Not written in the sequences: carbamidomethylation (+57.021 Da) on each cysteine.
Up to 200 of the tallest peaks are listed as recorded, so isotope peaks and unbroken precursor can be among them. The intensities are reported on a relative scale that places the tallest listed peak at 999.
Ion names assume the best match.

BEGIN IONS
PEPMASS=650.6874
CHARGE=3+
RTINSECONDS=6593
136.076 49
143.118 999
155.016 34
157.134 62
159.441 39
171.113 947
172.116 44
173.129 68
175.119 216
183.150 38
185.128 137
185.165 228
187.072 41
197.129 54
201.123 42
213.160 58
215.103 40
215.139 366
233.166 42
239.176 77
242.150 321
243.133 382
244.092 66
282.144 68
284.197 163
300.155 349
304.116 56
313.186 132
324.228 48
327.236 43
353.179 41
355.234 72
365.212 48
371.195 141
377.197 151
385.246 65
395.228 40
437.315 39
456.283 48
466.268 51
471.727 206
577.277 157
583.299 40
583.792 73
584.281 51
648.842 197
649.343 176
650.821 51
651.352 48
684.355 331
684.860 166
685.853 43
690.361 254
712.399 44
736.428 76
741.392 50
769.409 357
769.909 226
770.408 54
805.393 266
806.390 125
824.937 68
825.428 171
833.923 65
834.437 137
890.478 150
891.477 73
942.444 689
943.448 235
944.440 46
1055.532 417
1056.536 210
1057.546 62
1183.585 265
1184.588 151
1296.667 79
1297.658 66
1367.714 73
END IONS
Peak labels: 175.119 [y1] | 377.197 [y3] | 577.277 [y5] | 690.361 [y6] | 805.393 [y7] | 942.444 [y8] | 471.727 [y8++] | 1055.532 [y9] | 1183.585 [y10] | 1296.667 [y11] | 648.842 [y11++] | 1367.714 [y12] | 684.355 [y12++] | 769.409 [y14++] | 833.923 [y15++] | 890.478 [y16++] | 171.113 [b2] | 284.197 [b3] | 583.299 [y10-H2O++] | 583.792 [y10-NH3++] | 824.937 [y15-H2O++] | 825.428 [y15-NH3++] | 395.228 [b4-H2O] | 143.118 [a2] | 157.134 [int(IA-CO)] | 185.128 [int(IA)] | 185.165 [int(VL-CO)] | 187.072 [int(EG)] | 213.160 [int(VL)] | 215.139 [int(LE-CO)] | 242.150 [int(LQ)] | 243.133 [int(LE)] | 282.144 [int(LEG-H2O)] | 300.155 [int(LEG)] | 313.186 [int(ALQ)] | 355.234 [int(LQI)] | 371.195 [int(EGIA)] | 172.116 [b2 13C] | 649.343 [y11++ 13C] | 684.860 [y12++ 13C] | 769.909 [y14++ 13C] | 770.408 [y14++ 13C2] | 806.390 [y7 13C] | 943.448 [y8 13C] | 1056.536 [y9 13C] | 1057.546 [y9 13C2] | 1184.588 [y10 13C]
Match: AVLEGIALQIHDLAEAMR [confident]
Chemical formula: C85H144N24O26S
Precursor error: -0.0 ppm
Backbone bonds with an ion: 13 of 17
Taxon: Myxococcus xanthus
Neutral mass: 1949.040 Da
Stretches of unproven order: A1-V2, G5-I6, A14-E15, A16-M17

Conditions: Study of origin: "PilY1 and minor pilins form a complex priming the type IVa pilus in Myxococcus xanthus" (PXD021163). Species of origin: Myxococcus xanthus DK 1622. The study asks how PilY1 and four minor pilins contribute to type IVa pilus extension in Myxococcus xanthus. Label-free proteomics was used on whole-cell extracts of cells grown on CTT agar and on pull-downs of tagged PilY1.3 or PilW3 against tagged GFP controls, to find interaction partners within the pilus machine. Enzyme used for proteolysis: trypsin. Mass spectrometer: Q Exactive.